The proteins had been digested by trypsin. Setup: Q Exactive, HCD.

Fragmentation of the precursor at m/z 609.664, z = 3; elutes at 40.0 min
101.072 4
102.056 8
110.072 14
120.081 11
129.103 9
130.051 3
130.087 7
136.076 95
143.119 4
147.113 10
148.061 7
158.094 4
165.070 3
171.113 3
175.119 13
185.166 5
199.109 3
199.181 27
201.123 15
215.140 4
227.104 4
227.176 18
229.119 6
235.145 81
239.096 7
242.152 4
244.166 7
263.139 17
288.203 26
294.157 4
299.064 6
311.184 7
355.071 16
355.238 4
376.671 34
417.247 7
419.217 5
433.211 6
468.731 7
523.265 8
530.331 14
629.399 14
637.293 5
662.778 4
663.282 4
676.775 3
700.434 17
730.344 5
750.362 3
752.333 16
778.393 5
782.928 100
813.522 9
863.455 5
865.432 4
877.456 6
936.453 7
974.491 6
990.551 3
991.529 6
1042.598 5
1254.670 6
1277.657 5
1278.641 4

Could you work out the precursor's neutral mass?
1825.970 Da. Working: subtract the proton mass 1.00728 from the m/z, then multiply by 3.

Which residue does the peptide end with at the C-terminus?
Arginine, written R.

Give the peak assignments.
175.12 y1 +R
288.20 y2 +L
417.25 y3 +E
530.33 y4 +L
629.40 y5 +V
700.43 y6 +A
813.52 y7 +L
1042.60 y9 +ND
1254.67 y11 +PD
782.93 y14 2+ +PGR
263.14 b2 +YV
158.09 y1-NH3
235.15 a2
143.12 internal AV-CO
171.11 internal AV
201.12 internal DL-CO
229.12 internal DL
311.18 internal PGR
523.27 internal PGRPD
102.06 immonium E
136.08 immonium Y

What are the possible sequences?
YVPGRPDNDLAVLELR
Confidence in the match: 0.99

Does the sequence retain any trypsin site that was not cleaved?
No site was missed.

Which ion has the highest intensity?
m/z 782.928 is due to y14 2+, that is, the last 14 residues (PGRPDNDLAVLELR), charge 2+.

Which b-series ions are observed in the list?
b2.

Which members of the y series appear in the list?
y1, y2, y3, y4, y5, y6, y7, y9, y11 and y14.